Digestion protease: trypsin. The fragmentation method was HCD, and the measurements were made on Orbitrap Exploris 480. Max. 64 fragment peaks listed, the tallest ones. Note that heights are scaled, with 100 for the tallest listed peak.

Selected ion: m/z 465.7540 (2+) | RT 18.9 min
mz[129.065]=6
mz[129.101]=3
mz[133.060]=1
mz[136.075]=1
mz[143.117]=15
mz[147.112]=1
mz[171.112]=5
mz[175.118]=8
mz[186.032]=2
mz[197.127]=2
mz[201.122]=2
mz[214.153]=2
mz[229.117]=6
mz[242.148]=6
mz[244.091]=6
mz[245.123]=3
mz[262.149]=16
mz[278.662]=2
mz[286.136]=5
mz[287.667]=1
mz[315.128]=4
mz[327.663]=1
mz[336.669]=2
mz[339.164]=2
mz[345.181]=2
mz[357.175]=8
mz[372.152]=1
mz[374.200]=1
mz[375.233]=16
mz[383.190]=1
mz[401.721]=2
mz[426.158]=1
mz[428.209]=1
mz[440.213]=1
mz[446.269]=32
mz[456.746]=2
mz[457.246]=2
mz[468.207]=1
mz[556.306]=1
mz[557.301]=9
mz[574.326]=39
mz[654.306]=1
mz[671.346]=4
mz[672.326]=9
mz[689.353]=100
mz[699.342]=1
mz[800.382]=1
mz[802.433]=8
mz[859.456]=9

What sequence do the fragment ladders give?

Precursor at m/z 465.7540 and 2+, hence neutral mass 929.493 Da.

y ladder, read from the C-terminal end, beginning with water plus a proton (19.018):
y1 175.118: +156.100 = R
y2 262.149: +87.031 = S
y3 375.233: +113.084 = L/I
y4 446.269: +71.036 = A
y5 574.326: +128.057 = Q
y6 689.353: +115.027 = D
y7 802.433: +113.080 = L/I
y8 859.456: +57.023 = G
MH+ - last y ion: 71.04 = A

b series | from N-terminus | start H+ (1.007):
b? 129.065: +128.058 = a gap consistent with Q, or A + G
b? 242.148: +113.083 = L/I
b? 357.175: +115.027 = D

The peptide in the match is AGLDQAISR, at 929.493 Da by calculation. Telling L from I takes more than these masses.

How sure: 99%
Labelled peaks:
y(6) 689.353
y(5) 574.326
y(4) 446.269
y(2) 262.149
y(3) 375.233
int(GL-CO) 143.117
y(8) 859.456
y(6)-NH3 672.326
y(5)-NH3 557.301
y(7) 802.433
y(1) 175.118
b(4) 357.175
int(LD) 229.117
b(3) 242.148
b(2) 129.065
int(DQ) 244.091
int(GL) 171.112
int(GLD) 286.136
int(DQA) 315.128
y(6)-H2O 671.346
y(2)-NH3 245.123
y(7)²⁺ 401.721
y(6)-NH3²⁺ 336.669
int(IS) 201.122
y(6)²⁺ 345.181
a(3) 214.153
y(5)-H2O²⁺ 278.662
b(4)-H2O 339.164
precursor-H2O²⁺ 13C 457.246
precursor-H2O²⁺ 456.746
b(5)-NH3 468.207
int(LDQA) 428.209
y(5)²⁺ 287.667